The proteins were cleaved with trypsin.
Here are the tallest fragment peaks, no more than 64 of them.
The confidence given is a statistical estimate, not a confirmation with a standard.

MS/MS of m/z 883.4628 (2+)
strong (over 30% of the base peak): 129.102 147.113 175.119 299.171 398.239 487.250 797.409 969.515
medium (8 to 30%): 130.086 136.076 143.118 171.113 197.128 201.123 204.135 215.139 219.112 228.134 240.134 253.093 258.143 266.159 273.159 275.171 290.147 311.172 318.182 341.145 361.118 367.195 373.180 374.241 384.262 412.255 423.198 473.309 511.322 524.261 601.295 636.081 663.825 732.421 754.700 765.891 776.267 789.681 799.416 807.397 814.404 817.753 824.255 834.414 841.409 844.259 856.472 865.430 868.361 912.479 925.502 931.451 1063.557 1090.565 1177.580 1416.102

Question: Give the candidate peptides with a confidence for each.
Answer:
1) VAFATVDHKPVNPNEK | 99%

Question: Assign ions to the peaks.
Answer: 129.10 = y1-H2O; 130.09 = y1-NH3; 143.12 = a2; 147.11 = y1; 171.11 = b2; 258.14 = y2-H2O; 290.15 = int(AFA); 311.17 = int(PVN); 318.18 = b3; 341.15 = int(PNE); 487.25 = y4; 601.30 = y5; 797.41 = y7; 841.41 = b8; 925.50 = y8; 969.52 = b9; 1177.58 = y10

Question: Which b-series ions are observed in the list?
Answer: b2, b3, b8 and b9.

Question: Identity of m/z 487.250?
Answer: Peak m/z 487.250 -> y4: the last 4 residues (PNEK), charge 1+.

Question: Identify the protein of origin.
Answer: PPM-type phosphatase domain-containing protein (A0A3Q0KPH4), residues 159 to 174; number of other genes with the same peptide: 1.

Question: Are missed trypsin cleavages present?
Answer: No, none.